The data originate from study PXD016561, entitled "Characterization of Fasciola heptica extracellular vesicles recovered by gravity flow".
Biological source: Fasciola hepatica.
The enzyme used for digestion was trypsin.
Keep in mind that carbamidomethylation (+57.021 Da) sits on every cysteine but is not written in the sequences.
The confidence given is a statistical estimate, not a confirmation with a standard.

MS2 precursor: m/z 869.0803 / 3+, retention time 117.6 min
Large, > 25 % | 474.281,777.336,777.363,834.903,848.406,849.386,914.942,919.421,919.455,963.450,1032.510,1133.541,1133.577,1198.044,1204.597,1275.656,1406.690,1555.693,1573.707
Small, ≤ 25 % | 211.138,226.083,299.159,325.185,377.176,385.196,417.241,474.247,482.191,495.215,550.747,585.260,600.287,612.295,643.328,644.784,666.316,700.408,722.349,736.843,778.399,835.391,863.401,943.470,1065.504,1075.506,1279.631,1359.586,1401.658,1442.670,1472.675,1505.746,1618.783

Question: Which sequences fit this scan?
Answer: IPSSASCPYHVMAATIAAGMDGLER
Confidence: very strong, 99%
Lower-ranked matches: none close

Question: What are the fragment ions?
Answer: y7 (777.363), b15-18 (1555.693), y9 (919.421), y8 (848.406), y14 (1406.690), y13 (1275.656), b15 (1573.707), y12 (1204.597), b16-18^2+ (834.903), b18^2+ (914.942), y11 (1133.577), y23^2+ (1198.044), y10 (1032.510), b11^2+ (600.287), p-17^3+ (863.401), b10^2+ (550.747), b14^2+ (736.843), y20^2+ (1075.506), y3 (417.241), b14 (1472.675), y15 (1505.746)

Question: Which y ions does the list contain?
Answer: y3, y7, y8, y9, y10, y11, y12, y13, y14, y15, y20 and y23.

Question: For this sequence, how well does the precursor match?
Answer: That is an error of +2.2 ppm, since the calculated m/z is 869.0784.